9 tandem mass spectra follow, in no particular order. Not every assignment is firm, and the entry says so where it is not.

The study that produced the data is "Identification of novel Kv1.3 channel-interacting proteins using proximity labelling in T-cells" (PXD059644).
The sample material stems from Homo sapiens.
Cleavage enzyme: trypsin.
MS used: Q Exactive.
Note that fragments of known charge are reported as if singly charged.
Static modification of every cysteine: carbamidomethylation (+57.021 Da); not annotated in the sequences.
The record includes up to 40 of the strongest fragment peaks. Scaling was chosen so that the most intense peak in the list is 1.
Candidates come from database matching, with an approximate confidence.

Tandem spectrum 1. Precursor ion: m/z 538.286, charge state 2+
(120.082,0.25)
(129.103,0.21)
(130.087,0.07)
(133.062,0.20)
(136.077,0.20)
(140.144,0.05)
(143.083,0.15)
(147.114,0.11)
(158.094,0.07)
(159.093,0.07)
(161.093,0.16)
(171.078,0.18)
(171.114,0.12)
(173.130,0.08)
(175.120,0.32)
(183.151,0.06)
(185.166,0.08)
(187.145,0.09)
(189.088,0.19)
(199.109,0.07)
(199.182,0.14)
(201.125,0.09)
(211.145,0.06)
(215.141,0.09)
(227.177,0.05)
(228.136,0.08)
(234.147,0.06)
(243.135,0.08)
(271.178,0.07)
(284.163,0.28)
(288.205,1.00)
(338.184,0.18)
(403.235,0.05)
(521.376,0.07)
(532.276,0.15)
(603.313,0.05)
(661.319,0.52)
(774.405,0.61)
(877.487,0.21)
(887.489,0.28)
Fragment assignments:
  158.09 y(1)-NH3
  161.09 a(2)
  171.08 b(2)-H2O
  175.12 y(1)
  187.15 internal-TL-CO
  189.09 b(2)
  199.18 internal-LL-CO
  215.14 internal-TL
  227.18 internal-LL
  243.14 internal-LE
  271.18 y(2)-NH3
  284.16 b(3)-H2O
  288.21 y(2)
  403.24 y(3)
  532.28 y(4)
  661.32 y(5)
  774.41 y(6)
  887.49 y(7)
Leading candidate: STLLEEDIR (prob. 0.99)

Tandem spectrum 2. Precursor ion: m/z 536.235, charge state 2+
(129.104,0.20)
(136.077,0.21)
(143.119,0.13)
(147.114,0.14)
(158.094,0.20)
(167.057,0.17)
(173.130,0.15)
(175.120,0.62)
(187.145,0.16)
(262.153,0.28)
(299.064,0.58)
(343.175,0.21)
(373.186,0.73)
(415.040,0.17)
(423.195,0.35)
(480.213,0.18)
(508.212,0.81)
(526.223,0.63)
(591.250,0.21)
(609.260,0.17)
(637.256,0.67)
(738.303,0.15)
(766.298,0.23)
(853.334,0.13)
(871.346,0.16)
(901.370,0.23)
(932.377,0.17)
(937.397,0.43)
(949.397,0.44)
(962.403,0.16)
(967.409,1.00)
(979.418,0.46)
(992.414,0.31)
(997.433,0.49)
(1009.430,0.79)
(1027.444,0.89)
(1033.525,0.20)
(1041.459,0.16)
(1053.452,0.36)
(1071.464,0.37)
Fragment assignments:
  129.10 y(1)-H2O
  147.11 y(1)
  423.20 y(3)
  766.30 y(6)-H2O
  1071.46 parent
Leading candidate: RMTMEEM(+15.99)K (prob. 0.70); or RMTM(+15.99)EEMK (prob. 0.15); or RM(+15.99)TMEEMK (prob. 0.05)

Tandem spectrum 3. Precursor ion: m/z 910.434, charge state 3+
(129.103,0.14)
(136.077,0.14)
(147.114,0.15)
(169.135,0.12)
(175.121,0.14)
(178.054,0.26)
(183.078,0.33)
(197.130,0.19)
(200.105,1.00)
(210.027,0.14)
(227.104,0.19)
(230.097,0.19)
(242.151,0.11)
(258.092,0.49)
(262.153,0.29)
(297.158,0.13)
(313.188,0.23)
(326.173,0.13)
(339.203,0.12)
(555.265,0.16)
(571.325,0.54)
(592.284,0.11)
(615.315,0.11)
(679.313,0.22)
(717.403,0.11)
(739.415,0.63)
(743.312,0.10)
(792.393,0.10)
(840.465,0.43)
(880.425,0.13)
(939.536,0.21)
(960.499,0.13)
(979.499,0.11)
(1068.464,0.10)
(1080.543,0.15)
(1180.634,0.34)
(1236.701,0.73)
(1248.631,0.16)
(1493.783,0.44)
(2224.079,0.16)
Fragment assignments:
  129.10 y(1)-H2O
  147.11 y(1)
  183.08 b(2)-NH3
  200.11 b(2)
  313.19 b(3)
  679.31 y(6)-CH4SO
  743.31 y(6)
  792.39 y(7)-CH4SO
  2224.08 y(19)-CH4SO
Leading candidate: AQLEPLQQHLQDSQQEISSM(+15.99)QM(+15.99)K (prob. 0.60)

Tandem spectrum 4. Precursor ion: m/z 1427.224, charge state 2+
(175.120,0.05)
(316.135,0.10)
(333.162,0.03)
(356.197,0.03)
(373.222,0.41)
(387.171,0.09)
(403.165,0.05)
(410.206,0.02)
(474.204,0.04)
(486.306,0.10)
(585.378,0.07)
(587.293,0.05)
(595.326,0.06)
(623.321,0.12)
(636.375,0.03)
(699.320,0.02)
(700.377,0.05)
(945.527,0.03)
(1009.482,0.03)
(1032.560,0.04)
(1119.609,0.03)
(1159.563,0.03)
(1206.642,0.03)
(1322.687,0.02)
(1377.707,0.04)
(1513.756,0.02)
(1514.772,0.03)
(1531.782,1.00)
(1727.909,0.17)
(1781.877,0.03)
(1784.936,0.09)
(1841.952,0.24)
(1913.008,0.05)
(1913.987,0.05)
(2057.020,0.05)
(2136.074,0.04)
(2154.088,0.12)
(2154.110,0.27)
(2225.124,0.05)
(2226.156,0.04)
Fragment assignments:
  175.12 y(1)
  316.14 internal-PAM(+15.99)
  356.20 y(3)-NH3
  373.22 y(3)
  387.17 internal-PAM(+15.99)A
  403.17 internal-SPAM(+15.99)
  486.31 y(4)
  585.38 y(5)
  636.38 b(7)-CH4SO
  700.38 b(7)
  1119.61 y(11)
  1206.64 y(12)
  1322.69 b(15)
  1377.71 y(14)
  1513.76 y(16)-H2O
  1514.77 y(16)-NH3
  1531.78 y(16)
  1727.91 y(18)
  1784.94 y(19)
  1841.95 y(20)
  1913.01 y(21)
  2057.02 y(23)
  2136.07 y(24)-H2O
  2154.09 y(24)
  2225.12 y(25)
Leading candidate: LISPAM(+15.99)APGSAGGPVPGGNSSSSSSVVIPTR (prob. 0.99)

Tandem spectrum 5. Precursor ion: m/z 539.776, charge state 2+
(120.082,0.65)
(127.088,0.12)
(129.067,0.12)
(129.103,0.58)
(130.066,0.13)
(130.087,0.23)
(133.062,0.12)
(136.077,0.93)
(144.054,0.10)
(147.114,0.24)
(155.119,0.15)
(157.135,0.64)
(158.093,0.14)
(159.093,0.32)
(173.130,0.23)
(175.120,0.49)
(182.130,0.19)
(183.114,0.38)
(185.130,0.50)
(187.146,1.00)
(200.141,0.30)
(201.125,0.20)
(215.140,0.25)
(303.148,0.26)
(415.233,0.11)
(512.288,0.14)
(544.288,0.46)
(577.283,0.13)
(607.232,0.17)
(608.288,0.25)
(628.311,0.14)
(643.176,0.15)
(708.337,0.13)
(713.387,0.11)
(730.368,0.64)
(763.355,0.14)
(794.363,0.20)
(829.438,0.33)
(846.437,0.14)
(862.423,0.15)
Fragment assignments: no ion series assigned
Leading candidate: no peptide assigned

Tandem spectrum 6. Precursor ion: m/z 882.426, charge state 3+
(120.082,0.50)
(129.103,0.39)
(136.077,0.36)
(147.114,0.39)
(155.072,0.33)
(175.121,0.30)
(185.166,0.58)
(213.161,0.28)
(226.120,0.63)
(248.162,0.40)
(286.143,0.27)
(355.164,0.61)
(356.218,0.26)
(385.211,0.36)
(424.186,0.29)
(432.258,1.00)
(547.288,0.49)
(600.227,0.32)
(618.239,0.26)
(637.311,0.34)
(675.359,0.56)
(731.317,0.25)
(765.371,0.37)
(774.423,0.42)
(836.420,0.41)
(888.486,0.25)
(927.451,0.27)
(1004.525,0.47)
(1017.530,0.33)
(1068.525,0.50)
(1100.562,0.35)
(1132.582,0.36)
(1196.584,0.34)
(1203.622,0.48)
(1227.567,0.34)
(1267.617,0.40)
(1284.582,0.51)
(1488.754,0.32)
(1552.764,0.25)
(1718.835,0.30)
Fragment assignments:
  129.10 y(1)-H2O
  147.11 y(1)
  248.16 y(2)
  355.16 internal-PQE
  600.23 b(7)-H2O
  618.24 b(7)
  731.32 b(8)
  888.49 y(8)
  927.45 b(10)
  1017.53 y(9)
  1100.56 y(10)-CH4SO
  1718.84 y(15)
Leading candidate: TGDESGALPVPQESIM(+15.99)ENVDQAITK (prob. 0.90)

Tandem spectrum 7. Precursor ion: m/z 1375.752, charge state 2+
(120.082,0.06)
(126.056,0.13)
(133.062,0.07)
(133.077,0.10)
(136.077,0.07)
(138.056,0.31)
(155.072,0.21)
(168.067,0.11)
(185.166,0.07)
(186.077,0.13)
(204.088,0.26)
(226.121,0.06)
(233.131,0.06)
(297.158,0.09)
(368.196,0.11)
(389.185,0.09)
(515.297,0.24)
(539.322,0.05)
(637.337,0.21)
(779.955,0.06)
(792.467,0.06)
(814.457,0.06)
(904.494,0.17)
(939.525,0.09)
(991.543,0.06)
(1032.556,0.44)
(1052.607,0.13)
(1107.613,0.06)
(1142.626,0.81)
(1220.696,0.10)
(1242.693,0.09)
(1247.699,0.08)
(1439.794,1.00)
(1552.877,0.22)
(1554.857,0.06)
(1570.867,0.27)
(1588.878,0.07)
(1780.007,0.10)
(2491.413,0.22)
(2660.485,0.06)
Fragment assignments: no ion series assigned
Leading candidate: no confident match

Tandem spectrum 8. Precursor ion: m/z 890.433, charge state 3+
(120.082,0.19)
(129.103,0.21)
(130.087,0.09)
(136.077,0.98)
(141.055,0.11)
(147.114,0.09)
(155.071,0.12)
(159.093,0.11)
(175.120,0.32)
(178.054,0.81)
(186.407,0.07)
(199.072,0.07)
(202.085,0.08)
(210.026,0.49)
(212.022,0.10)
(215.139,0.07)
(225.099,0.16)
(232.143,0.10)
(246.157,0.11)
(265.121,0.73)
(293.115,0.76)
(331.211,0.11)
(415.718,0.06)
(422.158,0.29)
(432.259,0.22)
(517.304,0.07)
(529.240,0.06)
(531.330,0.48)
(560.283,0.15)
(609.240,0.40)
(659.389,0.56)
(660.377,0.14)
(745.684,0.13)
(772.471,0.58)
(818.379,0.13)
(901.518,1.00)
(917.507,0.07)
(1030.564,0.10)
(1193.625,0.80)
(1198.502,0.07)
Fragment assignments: no ion series assigned
Leading candidate: no confident match

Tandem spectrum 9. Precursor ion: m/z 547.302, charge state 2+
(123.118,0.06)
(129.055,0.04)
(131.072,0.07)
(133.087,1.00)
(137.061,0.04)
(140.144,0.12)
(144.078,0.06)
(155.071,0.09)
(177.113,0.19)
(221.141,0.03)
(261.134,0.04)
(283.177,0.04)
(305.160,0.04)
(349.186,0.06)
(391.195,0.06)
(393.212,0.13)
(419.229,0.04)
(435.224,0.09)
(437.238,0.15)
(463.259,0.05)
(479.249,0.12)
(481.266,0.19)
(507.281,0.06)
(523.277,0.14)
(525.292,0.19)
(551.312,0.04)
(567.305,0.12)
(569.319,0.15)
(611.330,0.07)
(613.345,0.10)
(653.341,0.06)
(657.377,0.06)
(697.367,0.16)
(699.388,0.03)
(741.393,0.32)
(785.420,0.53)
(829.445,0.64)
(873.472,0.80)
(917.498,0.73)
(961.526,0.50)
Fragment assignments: no ion series assigned
Leading candidate: no confident match